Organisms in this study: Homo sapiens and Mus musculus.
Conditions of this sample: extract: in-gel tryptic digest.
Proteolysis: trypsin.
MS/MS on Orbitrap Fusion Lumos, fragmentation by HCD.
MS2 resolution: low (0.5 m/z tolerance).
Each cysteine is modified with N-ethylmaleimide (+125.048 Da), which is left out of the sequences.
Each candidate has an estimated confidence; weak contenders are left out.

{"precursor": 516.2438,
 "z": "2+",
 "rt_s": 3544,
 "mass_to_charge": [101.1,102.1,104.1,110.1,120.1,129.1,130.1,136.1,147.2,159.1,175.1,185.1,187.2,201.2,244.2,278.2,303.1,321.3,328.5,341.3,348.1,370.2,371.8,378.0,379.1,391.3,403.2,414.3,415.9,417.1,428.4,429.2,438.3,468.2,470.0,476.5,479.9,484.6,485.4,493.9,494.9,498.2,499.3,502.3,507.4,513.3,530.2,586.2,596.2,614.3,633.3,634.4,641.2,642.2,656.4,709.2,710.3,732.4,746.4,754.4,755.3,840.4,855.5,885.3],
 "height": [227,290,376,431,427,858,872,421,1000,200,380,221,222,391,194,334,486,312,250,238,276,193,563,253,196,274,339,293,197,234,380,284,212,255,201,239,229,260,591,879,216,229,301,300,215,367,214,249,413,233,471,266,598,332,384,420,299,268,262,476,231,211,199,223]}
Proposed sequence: CFHQLMK
ID confidence: 95%
Alternatives: none in contention
Mods: only the fixed ones
Monoisotopic mass: 1030.4728 Da
Mass error: +0.2 ppm
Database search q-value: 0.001
Protein: Thymidylate kinase (DTYMK, P23919)
Location: 163-169
Measured neutral mass: 1030.473 Da
Stretches of unproven order: C1-F2
Peak assignments: 104.1 = imm. M | 110.1 = imm. H | 120.1 = imm. F | 129.1 = y1-H2O | 147.2 = y1 | 201.2 = a1 | 278.2 = y2 | 321.3 = b4++ | 348.1 = a2 | 391.3 = y3 | 485.4 = a3 | 507.4 = prec-H2O++ | 513.3 = b3 | 641.2 = b4 | 642.2 = b4 isotope | 656.4 = y5 | 754.4 = b5 | 755.3 = b5 isotope | 885.3 = b6